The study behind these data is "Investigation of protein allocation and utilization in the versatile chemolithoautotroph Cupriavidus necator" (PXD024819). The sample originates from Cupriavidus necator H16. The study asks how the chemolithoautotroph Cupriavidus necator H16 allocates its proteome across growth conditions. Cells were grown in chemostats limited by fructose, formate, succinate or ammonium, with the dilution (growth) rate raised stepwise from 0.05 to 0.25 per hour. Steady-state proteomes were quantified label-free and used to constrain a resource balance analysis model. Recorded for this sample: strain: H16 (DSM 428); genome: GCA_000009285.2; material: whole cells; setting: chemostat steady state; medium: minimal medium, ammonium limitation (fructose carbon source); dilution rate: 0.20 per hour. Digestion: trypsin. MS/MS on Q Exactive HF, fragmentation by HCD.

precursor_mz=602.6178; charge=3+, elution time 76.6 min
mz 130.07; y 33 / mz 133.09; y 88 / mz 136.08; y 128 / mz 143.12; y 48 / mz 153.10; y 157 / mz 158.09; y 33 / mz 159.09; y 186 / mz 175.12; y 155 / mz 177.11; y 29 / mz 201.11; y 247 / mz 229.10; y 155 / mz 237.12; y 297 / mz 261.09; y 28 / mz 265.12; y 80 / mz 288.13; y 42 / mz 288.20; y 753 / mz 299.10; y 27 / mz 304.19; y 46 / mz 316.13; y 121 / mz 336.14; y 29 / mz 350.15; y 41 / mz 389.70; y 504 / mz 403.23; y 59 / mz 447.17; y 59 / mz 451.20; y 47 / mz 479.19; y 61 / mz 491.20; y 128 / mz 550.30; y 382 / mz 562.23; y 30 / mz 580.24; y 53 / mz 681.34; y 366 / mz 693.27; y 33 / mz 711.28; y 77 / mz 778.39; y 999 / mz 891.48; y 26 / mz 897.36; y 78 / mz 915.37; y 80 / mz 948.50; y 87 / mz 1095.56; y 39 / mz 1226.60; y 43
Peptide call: TYWEMFGLPMFDLR - 99%
Elemental formula: C86H120N18O21S2 | Theoretical neutral mass: 1804.8317 Da | Precursor mass error: -0.1 ppm | Matched intensity: 93% | Bonds covered: 12 of 13 | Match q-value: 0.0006 | Specificity: one end was not made by the enzyme | Residues whose order the peaks leave open: T1-Y2
Explained peaks: {"136.08": "imm(Y)", "158.09": "y1-NH3", "159.09": "imm(W)", "175.12": "y1", "201.11": "internal-PM-CO", "229.10": "internal-PM", "237.12": "a2", "261.09": "internal-EM", "265.12": "b2", "288.13": "internal-WE-CO", "288.20": "y2", "316.13": "internal-WE", "336.14": "internal-MFG", "350.15": "internal-YW", "389.70": "y6 2+", "403.23": "y3", "447.17": "internal-WEM", "451.20": "b3", "479.19": "internal-YWE", "491.20": "internal-PMFD", "550.30": "y4", "562.23": "b4-H2O", "580.24": "b4", "681.34": "y5", "693.27": "b5-H2O", "711.28": "b5", "778.39": "y6", "891.48": "y7", "897.36": "b7-H2O", "915.37": "b7", "948.50": "y8", "1095.56": "y9", "1226.60": "y10"}